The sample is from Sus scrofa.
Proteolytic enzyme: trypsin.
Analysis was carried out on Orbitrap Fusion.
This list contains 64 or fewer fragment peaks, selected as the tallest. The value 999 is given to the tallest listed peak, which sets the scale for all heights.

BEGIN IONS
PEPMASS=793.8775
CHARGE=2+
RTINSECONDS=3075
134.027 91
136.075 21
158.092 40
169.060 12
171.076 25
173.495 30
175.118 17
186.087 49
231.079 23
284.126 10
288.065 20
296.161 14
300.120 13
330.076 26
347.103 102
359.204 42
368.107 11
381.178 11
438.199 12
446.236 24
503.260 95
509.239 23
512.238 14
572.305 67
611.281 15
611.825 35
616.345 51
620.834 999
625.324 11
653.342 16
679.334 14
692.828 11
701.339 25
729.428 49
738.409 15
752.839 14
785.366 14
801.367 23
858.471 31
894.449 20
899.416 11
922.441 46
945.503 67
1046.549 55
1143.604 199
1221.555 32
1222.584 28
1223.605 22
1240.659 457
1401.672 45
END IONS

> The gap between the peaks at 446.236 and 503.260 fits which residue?
That is a gap of 57.024, so it matches glycine (G) (residue mass 57.021).

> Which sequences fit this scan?
NAC(cm)PPTSELLGSPSR
Estimated probability: 99%

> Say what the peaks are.
y1 +R (175.118), y3 +PS (359.204), y4 +S (446.236), y5 +G (503.260), y6 +L (616.345), y7 +L (729.428), y8 +E (858.471), y9 +S (945.503), y10 +T (1046.549), y11 +P (1143.604), y11²⁺ (572.305), y12 +P (1240.659), y12²⁺ (620.834), y13 +C(cm) (1401.672), y13²⁺ (701.339), b2 +NA (186.087), b3 +C(cm) (347.103), y12-H2O²⁺ (611.825), y13-NH3²⁺ (692.828), b2-NH3 (169.060), b3-NH3 (330.076), a2 (158.092), precursor-NH3²⁺ (785.366), int. PPT (296.161), int. PPTSE (512.238), int. PPTSEL (625.324)

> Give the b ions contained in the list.
b2 and b3.

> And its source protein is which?
Glutathione peroxidase (A0A8D1AC90), residues 155 to 169; the same sequence is also encoded elsewhere (other genes: 5).

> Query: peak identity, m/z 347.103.
m/z 347.103 is assigned as b3, that is, the first 3 residues (NAC), charge 1+.